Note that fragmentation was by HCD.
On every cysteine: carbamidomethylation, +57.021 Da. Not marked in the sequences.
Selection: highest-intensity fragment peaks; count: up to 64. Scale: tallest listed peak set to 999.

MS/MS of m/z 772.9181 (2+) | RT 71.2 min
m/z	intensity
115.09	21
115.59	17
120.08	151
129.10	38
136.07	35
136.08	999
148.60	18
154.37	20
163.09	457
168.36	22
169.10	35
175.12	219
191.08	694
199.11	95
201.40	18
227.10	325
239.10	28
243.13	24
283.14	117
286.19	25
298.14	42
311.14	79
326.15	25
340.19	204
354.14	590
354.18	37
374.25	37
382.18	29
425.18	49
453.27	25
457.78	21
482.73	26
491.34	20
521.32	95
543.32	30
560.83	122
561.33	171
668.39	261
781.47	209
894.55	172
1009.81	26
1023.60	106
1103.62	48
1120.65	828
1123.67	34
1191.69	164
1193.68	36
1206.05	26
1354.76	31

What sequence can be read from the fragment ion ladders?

In neutral form, the 2+ precursor at m/z 772.9181 has a mass of 1543.822 Da.

The y series is read from the C-terminus and starts from water plus a proton (19.018):
y1 175.12: +156.10 = R
y3 374.25: +199.13 = maybe A + K; order not shown
y4 521.32: +147.07 = F
y5 668.39: +147.07 = F
y6 781.47: +113.08 = L/I
y7 894.55: +113.08 = L/I
y8 1023.60: +129.05 = E
y9 1120.65: +97.05 = P
y10 1191.69: +71.04 = A
y11 1354.76: +163.07 = Y
Subtracting the last y ion from MH+: 190.07 = F with the terminal +43.01

b ions in order from the N-terminus, measured from a proton (1.007):
b1 191.08: +190.07 = F with the terminal +43.01
b2 354.14: +163.06 = Y
b3 425.18: +71.04 = A

Putting the steps together: [Carbamyl]-FYAPELLFF<199.13>R. This is not a full sequence. L is written for L/I.

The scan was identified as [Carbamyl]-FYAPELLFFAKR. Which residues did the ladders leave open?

199.13 Da is AK, whose residues add up to 199.132.
Calculated mass 1543.819 Da; observed 1543.822 Da.

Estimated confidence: 99%
Interpreted peaks:
120.08 Imm-F
136.08 Imm-Y
163.09 a1
169.10 int AP
175.12 y1
191.08 b1
199.11 int PE-CO
227.10 int PE
243.13 int EL
286.19 y2-NH3
298.14 int APE
326.15 a2
340.19 int PEL
354.14 b2
374.25 y3
425.18 b3
453.27 int PELL
521.32 y4
560.83 y9^2+
668.39 y5
781.47 y6
894.55 y7
1023.60 y8
1103.62 y9-NH3
1120.65 y9
1191.69 y10
1354.76 y11